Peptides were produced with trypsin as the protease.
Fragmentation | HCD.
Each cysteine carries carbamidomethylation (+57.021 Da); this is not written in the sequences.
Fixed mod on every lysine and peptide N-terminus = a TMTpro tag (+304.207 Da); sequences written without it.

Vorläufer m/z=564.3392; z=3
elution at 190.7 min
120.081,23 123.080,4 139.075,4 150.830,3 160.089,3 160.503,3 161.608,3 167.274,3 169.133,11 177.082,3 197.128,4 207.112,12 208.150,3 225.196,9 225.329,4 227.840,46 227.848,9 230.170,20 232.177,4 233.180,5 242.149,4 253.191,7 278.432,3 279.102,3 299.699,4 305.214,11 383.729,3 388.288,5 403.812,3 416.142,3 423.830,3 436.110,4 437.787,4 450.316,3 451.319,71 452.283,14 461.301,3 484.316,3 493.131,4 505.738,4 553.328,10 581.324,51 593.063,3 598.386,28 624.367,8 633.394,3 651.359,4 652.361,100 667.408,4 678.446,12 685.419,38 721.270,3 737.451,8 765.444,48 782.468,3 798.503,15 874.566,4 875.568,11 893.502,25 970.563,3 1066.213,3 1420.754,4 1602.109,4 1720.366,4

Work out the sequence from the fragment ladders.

Taking the precursor at m/z 564.3392 with its charge of 3+, we get a neutral mass of 1689.996 Da.

In the y series, reading runs from the C-terminus and begins at water plus a proton (19.018):
y1 451.319: +432.301 = K(+304.21)
y2 598.386: +147.067 = F
y3 685.419: +87.033 = S
y4 798.503: +113.084 = L/I
What remains between the final y ion and the whole peptide (MH+)? 892.50 = an unresolved gap

b series, N-terminal end first, starting from the mass of a proton (1.007):
b1 452.283: +451.276 = F with the terminal +304.21
b2 581.324: +129.041 = E
b3 652.361: +71.037 = A
b4 765.444: +113.083 = L/I
b5 893.502: +128.058 = Q

The sequence assigned to this spectrum is FEALQLSFK, and its computed mass is 1689.995 Da. Caveat: nothing in these steps tells L from I.

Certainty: 99%
Labelled peaks:
- imm(F), 120.08
- int LQ, 242.15
- y2^2, 299.70
- tag ion, 305.21
- y1, 451.32
- b1, 452.28
- a2, 553.33
- b2, 581.32
- y2, 598.39
- a3, 624.37
- b3, 652.36
- y3-H2O, 667.41
- y3, 685.42
- a4, 737.45
- b4, 765.44
- y4, 798.50
- b5, 893.50